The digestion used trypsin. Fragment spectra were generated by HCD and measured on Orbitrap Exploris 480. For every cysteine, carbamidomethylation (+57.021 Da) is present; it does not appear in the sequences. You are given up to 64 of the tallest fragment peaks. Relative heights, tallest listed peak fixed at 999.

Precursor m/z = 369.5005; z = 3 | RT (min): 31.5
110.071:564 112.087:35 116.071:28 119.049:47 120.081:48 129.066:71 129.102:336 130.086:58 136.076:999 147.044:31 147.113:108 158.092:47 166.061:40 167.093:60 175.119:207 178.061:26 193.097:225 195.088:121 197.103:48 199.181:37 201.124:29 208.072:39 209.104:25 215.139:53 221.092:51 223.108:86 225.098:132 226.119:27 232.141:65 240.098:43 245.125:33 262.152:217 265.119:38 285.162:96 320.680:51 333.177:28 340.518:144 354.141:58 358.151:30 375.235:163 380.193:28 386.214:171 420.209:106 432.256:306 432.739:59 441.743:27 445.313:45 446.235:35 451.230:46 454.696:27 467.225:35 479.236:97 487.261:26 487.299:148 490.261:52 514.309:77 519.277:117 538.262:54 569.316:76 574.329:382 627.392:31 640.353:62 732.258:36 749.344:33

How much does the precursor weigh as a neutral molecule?
1105.480 Da, where the mass equals 3 times (m/z − 1.00728).

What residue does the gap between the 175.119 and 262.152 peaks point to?
The distance between the peaks is 87.033, which fits the residue mass of serine (S), 87.032.

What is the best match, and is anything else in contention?
YGHGDSDLSR
ID confidence: firm

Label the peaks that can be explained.
136.076: imm. Y, 110.071: imm. H, 193.097: a2, 262.152: y2, 175.119: y1, 375.235: y3, 195.088: internal GH, 167.093: internal GH-CO, 490.261: y4, 221.092: b2, 158.092: y1-NH3, 732.258: b7, 112.087: imm. R-NH3, 245.125: y2-NH3, 749.344: y7, 358.151: b3, 201.124: internal LS

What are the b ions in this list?
b2, b3 and b7.